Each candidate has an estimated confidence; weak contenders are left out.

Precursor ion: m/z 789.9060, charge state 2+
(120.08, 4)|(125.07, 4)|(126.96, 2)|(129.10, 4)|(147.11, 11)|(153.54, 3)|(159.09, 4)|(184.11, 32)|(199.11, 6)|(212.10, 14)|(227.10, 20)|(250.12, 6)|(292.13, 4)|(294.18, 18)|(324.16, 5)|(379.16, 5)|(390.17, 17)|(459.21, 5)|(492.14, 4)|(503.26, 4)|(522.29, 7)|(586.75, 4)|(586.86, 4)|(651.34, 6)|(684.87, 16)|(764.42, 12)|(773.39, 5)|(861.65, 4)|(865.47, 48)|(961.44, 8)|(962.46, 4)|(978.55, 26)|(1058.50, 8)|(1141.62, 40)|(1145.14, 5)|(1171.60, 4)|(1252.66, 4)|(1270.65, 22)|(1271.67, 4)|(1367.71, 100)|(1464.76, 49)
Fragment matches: 147.11 = y1 | 294.18 = y2 | 522.29 = y4 | 651.34 = y5 | 764.42 = y6 | 865.47 = y7 | 978.55 = y8 | 1141.62 = y9 | 1270.65 = y10 | 1367.71 = y11 | 1464.76 = y12 | 212.10 = b2 | 129.10 = y1-18 | 1252.66 = y10-18 | 292.13 = b3-17 | 184.11 = a2 | 199.11 = internal PE-28 | 227.10 = internal PE | 324.16 = internal PPE | 390.17 = internal PEY | 459.21 = internal TLED | 120.08 = Imm-F
Sequence: NPPEYLTLEDLFK, secure
Mods: none
Precursor mass error: -0.2 ppm
Explained intensity: 82%
From protein: Acireductone dioxygenase (LOC113501730, A0A7E5WF00)
Location: 21-33
Species: Trichoplusia ni
Precursor neutral mass: 1577.797 Da

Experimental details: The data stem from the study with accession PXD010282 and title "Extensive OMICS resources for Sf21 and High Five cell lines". Organisms in this study: Spodoptera frugiperda and Trichoplusia ni. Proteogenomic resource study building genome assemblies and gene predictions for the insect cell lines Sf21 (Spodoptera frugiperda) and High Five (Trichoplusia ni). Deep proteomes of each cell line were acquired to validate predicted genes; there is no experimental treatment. Experimental condition: strain: High Five; material: cells; extract: tryptic peptides, high pH reversed-phase prefractionated; method: MaxQuant Andromeda peak list, HCD FTMS. Proteolysis was carried out with trypsin. Peaks come from MaxQuant's processed lists, in which most multiply charged fragments are given as 1+.